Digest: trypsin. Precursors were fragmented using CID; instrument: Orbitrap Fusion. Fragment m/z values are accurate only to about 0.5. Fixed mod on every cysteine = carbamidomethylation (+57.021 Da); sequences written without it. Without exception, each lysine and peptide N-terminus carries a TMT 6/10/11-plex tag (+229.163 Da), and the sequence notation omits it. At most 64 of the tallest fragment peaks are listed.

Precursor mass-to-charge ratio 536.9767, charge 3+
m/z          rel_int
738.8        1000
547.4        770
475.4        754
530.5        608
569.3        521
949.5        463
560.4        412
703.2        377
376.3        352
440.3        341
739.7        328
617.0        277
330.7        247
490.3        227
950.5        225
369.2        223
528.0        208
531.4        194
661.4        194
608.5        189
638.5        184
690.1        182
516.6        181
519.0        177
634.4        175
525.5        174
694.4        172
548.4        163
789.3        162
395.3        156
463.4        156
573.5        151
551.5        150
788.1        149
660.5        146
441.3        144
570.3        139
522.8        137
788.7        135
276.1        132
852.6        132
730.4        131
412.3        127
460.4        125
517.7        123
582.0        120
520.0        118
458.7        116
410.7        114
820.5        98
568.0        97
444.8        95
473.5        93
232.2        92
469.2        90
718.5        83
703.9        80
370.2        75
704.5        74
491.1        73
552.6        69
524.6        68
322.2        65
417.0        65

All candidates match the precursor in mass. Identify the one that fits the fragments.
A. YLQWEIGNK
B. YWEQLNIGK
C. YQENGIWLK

A fits best.

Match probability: 99%
What each peak is: y(4)++ 330.7, y(1) 376.3, y(5)++ 395.3, b(4)++ 410.7, b(5)++ 475.4, y(2) 490.3, y(2) iso1 491.1, b(6)-H2O++ 522.8, y(3) 547.4, y(3) iso1 548.4, b(7)-H2O++ 551.5, b(7)++ 560.4, b(3) 634.4, y(4) 660.5, b(4) 820.5, b(5) 949.5, b(5) iso1 950.5